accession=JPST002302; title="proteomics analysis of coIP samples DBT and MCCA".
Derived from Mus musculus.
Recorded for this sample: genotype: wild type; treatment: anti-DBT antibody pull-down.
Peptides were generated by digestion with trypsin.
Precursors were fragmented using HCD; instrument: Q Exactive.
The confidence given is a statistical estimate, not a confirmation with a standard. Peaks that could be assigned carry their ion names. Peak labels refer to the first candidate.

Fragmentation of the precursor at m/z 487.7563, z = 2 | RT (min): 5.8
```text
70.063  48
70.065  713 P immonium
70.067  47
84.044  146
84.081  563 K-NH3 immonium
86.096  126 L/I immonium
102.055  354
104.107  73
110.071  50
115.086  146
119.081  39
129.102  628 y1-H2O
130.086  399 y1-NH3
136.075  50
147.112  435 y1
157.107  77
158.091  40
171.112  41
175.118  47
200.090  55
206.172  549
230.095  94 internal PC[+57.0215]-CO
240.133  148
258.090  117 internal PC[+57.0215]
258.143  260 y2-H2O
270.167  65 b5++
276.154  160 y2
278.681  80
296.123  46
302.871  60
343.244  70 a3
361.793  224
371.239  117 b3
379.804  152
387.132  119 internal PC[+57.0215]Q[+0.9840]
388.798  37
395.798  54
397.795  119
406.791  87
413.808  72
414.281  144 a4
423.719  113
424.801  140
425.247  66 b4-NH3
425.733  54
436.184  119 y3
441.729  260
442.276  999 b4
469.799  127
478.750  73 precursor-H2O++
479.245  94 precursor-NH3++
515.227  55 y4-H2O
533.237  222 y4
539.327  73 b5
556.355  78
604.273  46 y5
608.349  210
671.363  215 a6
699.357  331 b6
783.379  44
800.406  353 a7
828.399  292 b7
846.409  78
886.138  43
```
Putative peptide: RTIAPC[+57.0215]Q[+0.9840]K (prob. 0.99)
PTMs: carbamidomethylation on C6 and deamidation on Q7; Precursor mass error: -3.5 ppm; Explained intensity: 64%; Backbone bonds with an ion: 5 of 7; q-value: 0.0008; Protein match: Stress-70 protein, mitochondrial (Hspa9, P38647); Location: 361-368; Neutral mass: 973.498 Da